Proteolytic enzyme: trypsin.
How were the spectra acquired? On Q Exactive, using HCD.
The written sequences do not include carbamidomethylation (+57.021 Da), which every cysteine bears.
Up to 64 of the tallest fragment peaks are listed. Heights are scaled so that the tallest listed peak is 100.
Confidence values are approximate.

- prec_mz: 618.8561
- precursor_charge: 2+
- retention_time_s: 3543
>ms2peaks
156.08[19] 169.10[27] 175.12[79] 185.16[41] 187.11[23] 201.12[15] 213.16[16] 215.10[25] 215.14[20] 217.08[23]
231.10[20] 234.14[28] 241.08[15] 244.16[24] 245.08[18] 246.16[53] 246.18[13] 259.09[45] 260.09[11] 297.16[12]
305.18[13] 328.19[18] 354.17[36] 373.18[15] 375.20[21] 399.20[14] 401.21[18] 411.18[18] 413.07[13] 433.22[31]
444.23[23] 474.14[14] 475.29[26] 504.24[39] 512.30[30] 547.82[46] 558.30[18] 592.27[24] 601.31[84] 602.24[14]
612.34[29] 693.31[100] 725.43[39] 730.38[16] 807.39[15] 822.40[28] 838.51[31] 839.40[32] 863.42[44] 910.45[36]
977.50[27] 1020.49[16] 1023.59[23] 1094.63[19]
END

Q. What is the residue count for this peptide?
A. 14 amino acid residues.

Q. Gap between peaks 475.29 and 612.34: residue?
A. Gap: 137.05 | Match: histidine (H) | Residue mass: 137.06

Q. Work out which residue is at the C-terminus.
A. Lysine, K.

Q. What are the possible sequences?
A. AAAGGAIIHGIASK
Confidence: near certain
Other contenders: none

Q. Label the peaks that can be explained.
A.
  547.82 y12²⁺
  725.43 y7
  838.51 y8
  512.30 y11²⁺
  612.34 y6
  234.14 y2
  475.29 y5
  1023.59 y11
  1094.63 y12
  399.20 b6
  305.18 y3

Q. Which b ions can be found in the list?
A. b6.